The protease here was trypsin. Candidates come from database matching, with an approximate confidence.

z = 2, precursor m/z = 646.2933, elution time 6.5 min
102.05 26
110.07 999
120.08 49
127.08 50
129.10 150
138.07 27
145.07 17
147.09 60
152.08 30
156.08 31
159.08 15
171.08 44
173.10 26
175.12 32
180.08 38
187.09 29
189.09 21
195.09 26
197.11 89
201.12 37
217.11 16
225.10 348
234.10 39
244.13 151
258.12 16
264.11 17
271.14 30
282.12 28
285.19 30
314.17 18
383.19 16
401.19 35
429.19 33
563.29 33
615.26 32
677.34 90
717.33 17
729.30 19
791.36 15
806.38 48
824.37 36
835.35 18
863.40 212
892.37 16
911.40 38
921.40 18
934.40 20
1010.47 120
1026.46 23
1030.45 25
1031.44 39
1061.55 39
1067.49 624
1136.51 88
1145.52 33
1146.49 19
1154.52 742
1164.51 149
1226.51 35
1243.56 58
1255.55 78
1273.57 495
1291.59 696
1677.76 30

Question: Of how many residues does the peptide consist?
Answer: It contains 11 residues.

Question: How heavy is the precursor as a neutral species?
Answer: 1290.572 Da. Working: subtract the proton mass 1.00728 from the m/z, then multiply by 2.

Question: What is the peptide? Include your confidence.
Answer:
- HSGFGENYRPQ: 99%

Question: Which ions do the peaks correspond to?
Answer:
ion	m/z
imm(E)	102.05
imm(H)	110.07
imm(F)	120.08
a2	197.11
b2	225.10
y2	244.13
b3-H2O	264.11
b3	282.12
a4	401.19
b4	429.19
y4	563.29
y5	677.34
b7	729.30
y6	806.38
y7	863.40
b8	892.37
y8	1010.47
b9-H2O	1030.45
b9-NH3	1031.44
y9	1067.49
y10-H2O	1136.51
b10	1145.52
y10	1154.52
precursor	1291.59

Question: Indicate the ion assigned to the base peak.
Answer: That's imm(H) at m/z 110.07, in other words the immonium ion of histidine.

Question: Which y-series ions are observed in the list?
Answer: y2, y4, y5, y6, y7, y8, y9 and y10.

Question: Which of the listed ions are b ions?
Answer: b2, b3, b4, b7, b8 and b10.

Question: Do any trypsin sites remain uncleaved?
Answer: There are none.